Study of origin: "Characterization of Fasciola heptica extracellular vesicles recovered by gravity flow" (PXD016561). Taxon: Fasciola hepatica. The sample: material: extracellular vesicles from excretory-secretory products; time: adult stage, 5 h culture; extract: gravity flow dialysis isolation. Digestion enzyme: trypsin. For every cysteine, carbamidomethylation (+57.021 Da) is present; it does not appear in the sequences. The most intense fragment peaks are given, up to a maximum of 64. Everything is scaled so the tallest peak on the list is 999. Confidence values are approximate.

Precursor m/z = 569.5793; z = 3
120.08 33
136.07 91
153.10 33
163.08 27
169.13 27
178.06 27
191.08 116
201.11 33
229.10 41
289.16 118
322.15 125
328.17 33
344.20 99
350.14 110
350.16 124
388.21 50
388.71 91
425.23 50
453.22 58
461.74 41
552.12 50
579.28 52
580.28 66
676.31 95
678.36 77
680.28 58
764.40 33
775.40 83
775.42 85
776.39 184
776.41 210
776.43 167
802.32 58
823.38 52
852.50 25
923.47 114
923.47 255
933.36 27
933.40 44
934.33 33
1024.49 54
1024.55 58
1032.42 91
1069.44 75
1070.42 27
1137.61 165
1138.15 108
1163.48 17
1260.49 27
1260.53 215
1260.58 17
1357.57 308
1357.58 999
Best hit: YWPPMVMTCHDNR
Probability: 99%
PTMs: only the fixed ones | Theoretical neutral mass: 1705.7163 Da | Share of listed intensity explained: 36% | Backbone bonds with an ion: 7 of 12 | Organism: Fasciola hepatica | Order not fixed by the main ion series: Y1-W2, T8-D11, N12-R13
Peaks accounted for: 136.07 immonium Y; 289.16 y2; 322.15 a2; 328.17 int. PMV; 350.16 b2; 802.32 y6; 933.36 y7; 1032.42 y8; 1163.48 y9; 1260.53 y10; 1357.58 y11